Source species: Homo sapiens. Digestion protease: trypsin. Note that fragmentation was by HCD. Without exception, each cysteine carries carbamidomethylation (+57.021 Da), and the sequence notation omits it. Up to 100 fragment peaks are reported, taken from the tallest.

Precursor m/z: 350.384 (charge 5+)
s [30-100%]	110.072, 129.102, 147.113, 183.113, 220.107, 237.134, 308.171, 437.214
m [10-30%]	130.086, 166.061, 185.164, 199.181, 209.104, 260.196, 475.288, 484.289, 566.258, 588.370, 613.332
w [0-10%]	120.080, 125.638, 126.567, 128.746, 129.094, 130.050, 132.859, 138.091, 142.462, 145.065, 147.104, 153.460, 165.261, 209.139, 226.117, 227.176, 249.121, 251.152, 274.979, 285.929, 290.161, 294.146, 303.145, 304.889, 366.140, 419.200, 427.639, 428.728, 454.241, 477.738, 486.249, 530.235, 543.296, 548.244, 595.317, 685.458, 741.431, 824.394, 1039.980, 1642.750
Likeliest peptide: VHAEQ(deam)VLNDKESHIK (highly likely) / VHAEQVLN(deam)DKESHIK (less likely)
Same sequence; the site is what is uncertain.
Calculated mass: 1746.8901 Da | Share of listed intensity explained: 61% | Protein: Melanoma inhibitory activity protein 2 (MIA2, Q96PC5) | Species: Homo sapiens | Neutral mass: 1746.884 Da
Ions assigned, assuming the first:
| m/z | ion |
|---|---|
| 110.072 | immonium H |
| 129.102 | y1-H2O+ |
| 130.086 | y1-NH3+ |
| 147.113 | y1+ |
| 209.104 | int HA |
| 209.139 | a2+ |
| 237.134 | b2+ |
| 251.152 | int HI |
| 260.196 | y2+ |
| 290.161 | b3-H2O+ |
| 308.171 | b3+ |
| 419.200 | b4-H2O+ |
| 428.728 | y7++ |
| 437.214 | b4+ |
| 484.289 | y4+ |
| 548.244 | b5-H2O+ |
| 566.258 | b5+ |
| 595.317 | y5-H2O+ |
| 613.332 | y5+ |
| 741.431 | y6+ |